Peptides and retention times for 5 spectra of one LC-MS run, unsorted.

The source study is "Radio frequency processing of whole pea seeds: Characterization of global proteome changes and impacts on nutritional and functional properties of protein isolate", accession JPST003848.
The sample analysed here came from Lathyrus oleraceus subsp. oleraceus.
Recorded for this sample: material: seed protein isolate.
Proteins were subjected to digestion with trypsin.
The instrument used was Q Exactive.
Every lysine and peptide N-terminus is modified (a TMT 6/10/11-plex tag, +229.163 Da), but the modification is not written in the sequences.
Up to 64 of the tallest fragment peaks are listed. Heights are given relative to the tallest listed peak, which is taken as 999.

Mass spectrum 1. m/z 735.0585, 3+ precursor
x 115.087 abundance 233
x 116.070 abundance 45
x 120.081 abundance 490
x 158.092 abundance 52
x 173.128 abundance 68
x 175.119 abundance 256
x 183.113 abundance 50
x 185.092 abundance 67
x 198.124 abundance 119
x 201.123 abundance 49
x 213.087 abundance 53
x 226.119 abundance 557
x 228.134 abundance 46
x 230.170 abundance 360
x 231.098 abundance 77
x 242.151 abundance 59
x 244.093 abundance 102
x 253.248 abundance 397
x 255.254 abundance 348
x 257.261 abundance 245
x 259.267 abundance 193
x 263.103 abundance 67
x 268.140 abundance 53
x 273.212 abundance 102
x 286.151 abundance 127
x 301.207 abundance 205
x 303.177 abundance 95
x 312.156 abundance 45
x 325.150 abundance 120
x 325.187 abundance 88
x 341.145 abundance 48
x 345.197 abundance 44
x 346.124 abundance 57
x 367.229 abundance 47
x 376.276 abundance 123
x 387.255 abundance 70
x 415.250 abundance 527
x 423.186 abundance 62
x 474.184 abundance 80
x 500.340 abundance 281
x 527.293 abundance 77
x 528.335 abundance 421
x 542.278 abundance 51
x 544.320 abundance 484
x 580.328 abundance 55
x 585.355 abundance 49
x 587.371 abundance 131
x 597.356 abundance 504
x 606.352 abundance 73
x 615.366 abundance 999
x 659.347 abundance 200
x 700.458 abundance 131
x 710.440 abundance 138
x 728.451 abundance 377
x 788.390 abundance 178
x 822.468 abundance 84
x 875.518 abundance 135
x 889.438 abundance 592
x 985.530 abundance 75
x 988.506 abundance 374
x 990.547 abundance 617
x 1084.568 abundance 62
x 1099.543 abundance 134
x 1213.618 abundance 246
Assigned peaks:
m/z 120.081: F immonium
m/z 158.092: y1-NH3
m/z 173.128: int LS-CO
m/z 175.119: y1
m/z 183.113: int LS-H2O
m/z 185.092: int DP-CO
m/z 198.124: int PQ-CO
m/z 201.123: int LS
m/z 213.087: int DP
m/z 226.119: int PQ
m/z 228.134: int NL
m/z 230.170: cleaved tag
m/z 231.098: int TE
m/z 242.151: int QI
m/z 244.093: int DQ
m/z 263.103: int FD
m/z 273.212: a1
m/z 286.151: y2-NH3
m/z 301.207: b1
m/z 303.177: y2
m/z 325.187: int PQV
m/z 341.145: int DPQ
m/z 346.124: int TED
m/z 387.255: a2
m/z 415.250: b2
m/z 474.184: int TEDQ
m/z 500.340: a3
m/z 527.293: y4-NH3
m/z 528.335: b3
m/z 544.320: y4
m/z 587.371: a4
m/z 597.356: b4-H2O
m/z 615.366: b4
m/z 659.347: y5
m/z 700.458: a5
m/z 710.440: b5-H2O
m/z 728.451: b5
m/z 788.390: y6
m/z 875.518: b6
m/z 889.438: y7
m/z 988.506: y8
m/z 990.547: b7
m/z 1099.543: y9-NH3
m/z 1213.618: y10
Proposed peptides: {"ANLSIFDPQVTEDQIQR": "99%"}
Eluted at 67.1 min

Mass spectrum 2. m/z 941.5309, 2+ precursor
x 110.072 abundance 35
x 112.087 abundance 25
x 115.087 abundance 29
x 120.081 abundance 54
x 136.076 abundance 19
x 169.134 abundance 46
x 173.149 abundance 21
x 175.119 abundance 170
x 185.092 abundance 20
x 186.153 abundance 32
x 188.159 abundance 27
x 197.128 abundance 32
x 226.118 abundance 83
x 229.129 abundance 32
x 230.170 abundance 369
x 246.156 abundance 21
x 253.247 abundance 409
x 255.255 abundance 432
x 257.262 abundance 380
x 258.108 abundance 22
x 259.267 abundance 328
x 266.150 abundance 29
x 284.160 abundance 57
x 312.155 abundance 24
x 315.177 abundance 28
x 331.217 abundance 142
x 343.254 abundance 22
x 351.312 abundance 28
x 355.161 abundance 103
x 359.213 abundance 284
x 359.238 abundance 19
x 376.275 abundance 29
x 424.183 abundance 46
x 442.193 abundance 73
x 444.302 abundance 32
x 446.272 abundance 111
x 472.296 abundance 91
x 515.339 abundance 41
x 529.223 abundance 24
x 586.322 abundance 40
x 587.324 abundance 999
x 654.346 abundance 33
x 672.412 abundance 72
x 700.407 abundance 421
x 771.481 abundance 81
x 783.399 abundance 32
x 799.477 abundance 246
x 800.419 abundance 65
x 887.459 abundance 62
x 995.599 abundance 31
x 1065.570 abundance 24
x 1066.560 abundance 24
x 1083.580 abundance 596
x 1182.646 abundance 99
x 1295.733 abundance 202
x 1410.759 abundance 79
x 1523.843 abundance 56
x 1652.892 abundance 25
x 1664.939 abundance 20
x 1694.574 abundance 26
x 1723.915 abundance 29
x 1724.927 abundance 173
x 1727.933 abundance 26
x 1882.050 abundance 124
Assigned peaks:
m/z 112.087: R-NH3 immonium
m/z 169.134: int VP-CO
m/z 175.119: y1
m/z 185.092: int SP
m/z 197.128: int VP
m/z 226.118: int PQ
m/z 229.129: y2-NH3
m/z 230.170: cleaved tag
m/z 246.156: y2
m/z 258.108: int QE
m/z 266.150: int PVS-H2O
m/z 284.160: int PVS
m/z 331.217: a1
m/z 355.161: int PQE
m/z 359.213: b1
m/z 359.238: y3
m/z 442.193: int SPQE
m/z 444.302: a2
m/z 446.272: y4
m/z 472.296: b2
m/z 587.324: b3
m/z 672.412: a4
m/z 700.407: b4
m/z 771.481: a5
m/z 783.399: y7-NH3
m/z 799.477: b5
m/z 800.419: y7
m/z 887.459: y8
m/z 995.599: b7
m/z 1065.570: y10-H2O
m/z 1066.560: y10-NH3
m/z 1083.580: y10
m/z 1182.646: y11
m/z 1295.733: y12
m/z 1410.759: y13
m/z 1882.050: prec
Proposed peptides: {"ELDLVPVSPQESLAR": "99%"}
Eluted at 66.3 min

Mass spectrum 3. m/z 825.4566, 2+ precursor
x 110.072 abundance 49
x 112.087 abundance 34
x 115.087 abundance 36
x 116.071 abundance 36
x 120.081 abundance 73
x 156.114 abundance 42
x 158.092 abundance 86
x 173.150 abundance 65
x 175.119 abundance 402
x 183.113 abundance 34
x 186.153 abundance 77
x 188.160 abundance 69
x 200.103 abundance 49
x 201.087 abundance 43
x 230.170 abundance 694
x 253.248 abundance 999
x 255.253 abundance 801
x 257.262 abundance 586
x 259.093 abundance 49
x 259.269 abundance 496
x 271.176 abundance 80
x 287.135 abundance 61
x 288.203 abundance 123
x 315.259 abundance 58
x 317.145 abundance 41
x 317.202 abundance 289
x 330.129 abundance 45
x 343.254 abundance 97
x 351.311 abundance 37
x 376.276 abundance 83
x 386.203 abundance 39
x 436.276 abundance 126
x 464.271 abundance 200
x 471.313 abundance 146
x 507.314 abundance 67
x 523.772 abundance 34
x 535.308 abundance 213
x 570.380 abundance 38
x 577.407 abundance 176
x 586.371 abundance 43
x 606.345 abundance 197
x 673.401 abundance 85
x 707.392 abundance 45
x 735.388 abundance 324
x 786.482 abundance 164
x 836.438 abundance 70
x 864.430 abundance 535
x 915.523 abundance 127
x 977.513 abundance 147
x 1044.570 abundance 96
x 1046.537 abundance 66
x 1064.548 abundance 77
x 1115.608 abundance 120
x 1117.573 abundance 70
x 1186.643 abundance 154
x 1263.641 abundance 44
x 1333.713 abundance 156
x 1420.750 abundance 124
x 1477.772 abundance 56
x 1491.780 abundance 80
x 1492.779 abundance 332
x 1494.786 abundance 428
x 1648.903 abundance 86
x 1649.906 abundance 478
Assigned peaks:
m/z 112.087: R-NH3 immonium
m/z 120.081: F immonium
m/z 158.092: y1-NH3
m/z 175.119: y1
m/z 230.170: cleaved tag
m/z 271.176: y2-NH3
m/z 287.135: int SAQ
m/z 288.203: y2
m/z 317.202: b1
m/z 330.129: int AEE
m/z 386.203: int SAQV
m/z 436.276: a2
m/z 464.271: b2
m/z 507.314: a3
m/z 535.308: b3
m/z 586.371: y5
m/z 606.345: b4
m/z 673.401: y6
m/z 707.392: a5
m/z 735.388: b5
m/z 786.482: y7
m/z 836.438: a6
m/z 864.430: b6
m/z 915.523: y8
m/z 977.513: b7
m/z 1044.570: y9
m/z 1046.537: b8-H2O
m/z 1064.548: b8
m/z 1115.608: y10
m/z 1117.573: b9-H2O
m/z 1186.643: y11
m/z 1263.641: b10
m/z 1333.713: y12
m/z 1649.906: prec
Proposed peptides: {"SFAAEEISAQVLR": "99%"}
Eluted at 60.9 min

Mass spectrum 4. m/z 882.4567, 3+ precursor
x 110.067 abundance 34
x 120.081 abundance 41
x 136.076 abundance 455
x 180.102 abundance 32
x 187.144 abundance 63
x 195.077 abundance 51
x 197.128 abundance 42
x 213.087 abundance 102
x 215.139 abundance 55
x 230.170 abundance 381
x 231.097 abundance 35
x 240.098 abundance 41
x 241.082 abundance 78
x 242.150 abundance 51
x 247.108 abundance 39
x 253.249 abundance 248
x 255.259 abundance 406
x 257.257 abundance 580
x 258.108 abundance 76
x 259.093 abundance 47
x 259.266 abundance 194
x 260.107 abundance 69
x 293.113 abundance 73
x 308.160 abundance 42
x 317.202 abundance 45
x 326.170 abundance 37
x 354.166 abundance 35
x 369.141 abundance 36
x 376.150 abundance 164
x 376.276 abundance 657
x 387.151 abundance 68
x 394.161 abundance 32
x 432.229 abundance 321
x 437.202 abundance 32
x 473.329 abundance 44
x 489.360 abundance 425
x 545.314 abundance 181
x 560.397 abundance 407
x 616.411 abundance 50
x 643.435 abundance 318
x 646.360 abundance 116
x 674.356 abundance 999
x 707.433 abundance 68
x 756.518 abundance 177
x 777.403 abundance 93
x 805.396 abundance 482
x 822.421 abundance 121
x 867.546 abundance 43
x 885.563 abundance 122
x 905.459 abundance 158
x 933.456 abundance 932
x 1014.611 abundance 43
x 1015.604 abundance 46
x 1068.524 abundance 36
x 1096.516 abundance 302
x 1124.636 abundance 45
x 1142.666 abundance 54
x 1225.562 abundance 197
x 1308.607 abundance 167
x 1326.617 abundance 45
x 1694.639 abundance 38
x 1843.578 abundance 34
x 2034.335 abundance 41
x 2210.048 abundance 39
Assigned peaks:
m/z 136.076: Y immonium
m/z 187.144: int TL-CO
m/z 197.128: int TL-H2O
m/z 213.087: int ET-H2O
m/z 215.139: int TL
m/z 230.170: cleaved tag
m/z 231.097: int ET
m/z 240.098: int QE-H2O
m/z 241.082: int EE-H2O
m/z 242.150: int LQ
m/z 258.108: int QE
m/z 259.093: int EE
m/z 260.107: int MQ
m/z 293.113: int YE
m/z 317.202: b1
m/z 369.141: int QEE-H2O
m/z 376.150: int YET-H2O
m/z 376.276: y1
m/z 387.151: int QEE
m/z 394.161: int YET
m/z 432.229: b2
m/z 489.360: y2
m/z 545.314: b3
m/z 560.397: y3
m/z 643.435: y4-CH4SO
m/z 646.360: a4
m/z 674.356: b4
m/z 707.433: y4
m/z 756.518: y5-CH4SO
m/z 777.403: a5
m/z 805.396: b5
m/z 885.563: y6-CH4SO
m/z 905.459: a6
m/z 933.456: b6
m/z 1014.611: y7-CH4SO
m/z 1068.524: a7
m/z 1096.516: b7
m/z 1142.666: y8-CH4SO
m/z 1225.562: b8
m/z 1308.607: b9-H2O
m/z 1326.617: b9
Proposed peptides: {"SDLEMQYETLQEELM[Oxidation]ALK": "99%"}
Eluted at 88.6 min

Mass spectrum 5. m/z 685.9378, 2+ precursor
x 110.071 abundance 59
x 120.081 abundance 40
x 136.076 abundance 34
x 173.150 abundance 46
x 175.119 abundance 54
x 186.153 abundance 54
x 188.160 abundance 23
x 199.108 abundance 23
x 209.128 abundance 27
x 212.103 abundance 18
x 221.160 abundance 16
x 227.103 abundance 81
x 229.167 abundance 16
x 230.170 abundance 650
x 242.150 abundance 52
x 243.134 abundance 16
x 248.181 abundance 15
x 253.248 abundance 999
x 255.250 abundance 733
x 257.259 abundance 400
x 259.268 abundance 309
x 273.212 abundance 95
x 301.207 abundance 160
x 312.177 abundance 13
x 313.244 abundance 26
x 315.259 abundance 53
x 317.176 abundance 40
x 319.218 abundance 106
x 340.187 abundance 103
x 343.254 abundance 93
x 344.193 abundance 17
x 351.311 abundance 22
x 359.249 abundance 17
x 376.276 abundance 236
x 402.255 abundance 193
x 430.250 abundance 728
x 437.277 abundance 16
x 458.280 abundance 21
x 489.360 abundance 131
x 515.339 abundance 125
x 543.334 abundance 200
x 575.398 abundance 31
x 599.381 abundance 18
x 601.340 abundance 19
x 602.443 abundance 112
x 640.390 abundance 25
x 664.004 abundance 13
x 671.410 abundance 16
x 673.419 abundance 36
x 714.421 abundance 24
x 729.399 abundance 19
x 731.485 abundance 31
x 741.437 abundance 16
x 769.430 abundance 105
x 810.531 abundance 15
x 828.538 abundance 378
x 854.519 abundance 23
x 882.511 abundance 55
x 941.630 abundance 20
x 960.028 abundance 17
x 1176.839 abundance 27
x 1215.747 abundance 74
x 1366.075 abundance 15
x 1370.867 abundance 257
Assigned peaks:
m/z 230.170: cleaved tag
m/z 273.212: a1
m/z 301.207: b1
m/z 340.187: int EIP
m/z 359.249: y1-NH3
m/z 376.276: y1
m/z 402.255: a2
m/z 430.250: b2
m/z 489.360: y2
m/z 515.339: a3
m/z 543.334: b3
m/z 602.443: y3
m/z 640.390: b4
m/z 731.485: y4
m/z 741.437: a5
m/z 769.430: b5
m/z 810.531: y5-H2O
m/z 828.538: y5
m/z 854.519: a6
m/z 882.511: b6
m/z 941.630: y6
m/z 1370.867: prec
Proposed peptides: {"AEIPELLK": "99%"}
Eluted at 61.5 min